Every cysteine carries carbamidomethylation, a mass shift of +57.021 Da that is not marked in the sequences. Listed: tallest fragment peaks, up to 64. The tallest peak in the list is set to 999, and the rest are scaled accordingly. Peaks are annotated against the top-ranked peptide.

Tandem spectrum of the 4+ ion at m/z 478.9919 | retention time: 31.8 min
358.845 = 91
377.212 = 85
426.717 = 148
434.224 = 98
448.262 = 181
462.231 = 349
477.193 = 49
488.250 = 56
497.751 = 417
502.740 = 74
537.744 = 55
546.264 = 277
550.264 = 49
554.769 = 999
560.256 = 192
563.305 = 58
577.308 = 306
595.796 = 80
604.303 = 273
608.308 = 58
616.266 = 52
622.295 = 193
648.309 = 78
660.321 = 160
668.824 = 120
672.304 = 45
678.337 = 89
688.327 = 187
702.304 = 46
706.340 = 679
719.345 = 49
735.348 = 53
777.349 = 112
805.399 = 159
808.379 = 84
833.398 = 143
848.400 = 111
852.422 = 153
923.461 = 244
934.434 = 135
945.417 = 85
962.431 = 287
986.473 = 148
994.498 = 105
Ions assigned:
434.224 → y4
852.422 → y7 +FRD
426.717 → y7^2
923.461 → y8 +A
462.231 → y8^2
994.498 → y9 +A
497.751 → y9^2
554.769 → y10^2 +N
604.303 → y11^2 +V
668.824 → y12^2 +E
377.212 → b3 +KTF
448.262 → b4 +A
577.308 → b5 +E
706.340 → b6 +E
805.399 → b7 +V
546.264 → y10-NH3^2
660.321 → y12-NH3^2
833.398 → y15-H2O^2
688.327 → b6-H2O
595.796 → b11-H2O^2
Proposed peptide: KTFAEEVNAAFRDSAEK, 0.99
PTMs: none | Elemental formula: C83H129N23O29 | Precursor error: +3.0 ppm | Matched intensity: 70% | Bonds covered: 9 of 16 | Neutral mass: 1911.938 Da | Stretches of unproven order: K1-F3, F11-D13, S14-K17

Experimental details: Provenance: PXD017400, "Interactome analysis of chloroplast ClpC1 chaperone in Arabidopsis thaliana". Sample species: Arabidopsis thaliana. Sample conditions: material: rosette leaf, StrepTactin affinity eluate. The peptides result from digestion with trypsin. Instrument = Q Exactive.